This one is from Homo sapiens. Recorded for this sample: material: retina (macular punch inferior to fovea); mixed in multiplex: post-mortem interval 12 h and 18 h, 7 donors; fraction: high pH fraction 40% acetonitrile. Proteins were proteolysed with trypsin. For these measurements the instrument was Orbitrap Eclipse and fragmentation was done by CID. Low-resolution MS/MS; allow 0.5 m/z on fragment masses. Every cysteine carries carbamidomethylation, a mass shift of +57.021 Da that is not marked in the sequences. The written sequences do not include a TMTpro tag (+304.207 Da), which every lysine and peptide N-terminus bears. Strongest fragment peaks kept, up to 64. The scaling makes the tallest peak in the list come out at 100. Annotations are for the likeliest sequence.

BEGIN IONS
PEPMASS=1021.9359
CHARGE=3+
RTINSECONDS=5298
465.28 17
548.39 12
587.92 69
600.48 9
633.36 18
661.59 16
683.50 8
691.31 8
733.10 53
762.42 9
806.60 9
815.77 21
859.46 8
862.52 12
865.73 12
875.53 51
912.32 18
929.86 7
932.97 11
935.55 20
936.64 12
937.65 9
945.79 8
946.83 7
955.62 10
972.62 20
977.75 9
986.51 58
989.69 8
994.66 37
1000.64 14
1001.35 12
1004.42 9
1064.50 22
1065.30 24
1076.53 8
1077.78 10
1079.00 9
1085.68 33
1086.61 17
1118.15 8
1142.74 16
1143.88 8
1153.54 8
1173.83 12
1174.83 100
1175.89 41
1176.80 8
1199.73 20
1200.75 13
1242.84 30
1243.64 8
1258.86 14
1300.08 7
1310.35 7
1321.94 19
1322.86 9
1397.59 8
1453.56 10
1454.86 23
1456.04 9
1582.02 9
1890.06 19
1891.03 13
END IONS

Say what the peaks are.
b1 = 465.28 | y2 = 548.39 | y5^2 = 587.92 | b9^2 = 600.48 | b3 = 633.36 | y6^2 = 661.59 | b11-H2O^2 = 683.50 | b12-H2O^2 = 733.10 | b13-H2O^2 = 806.60 | b13^2 = 815.77 | b5 = 859.46 | y10-H2O^2 = 875.53 | y11^2 = 932.97 | b15^2 = 945.79 | b6 = 972.62 | y4 = 1077.78 | b7 = 1085.68 | b7+i = 1086.61 | b8 = 1142.74 | b8+i = 1143.88 | y5 = 1174.83 | y5+i = 1175.89 | b9 = 1199.73 | b9+i = 1200.75 | y18-H2O^2 = 1242.84 | b18^2 = 1258.86 | y6 = 1321.94 | y6+i = 1322.86 | y8 = 1582.02 | b15 = 1890.06 | b15+i = 1891.03

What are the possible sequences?
CPAPELLGGPSVFLFPPKPK - 99%

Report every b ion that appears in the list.
b1, b3, b5, b6, b7, b8, b9, b13, b15 and b18.

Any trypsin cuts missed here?
No.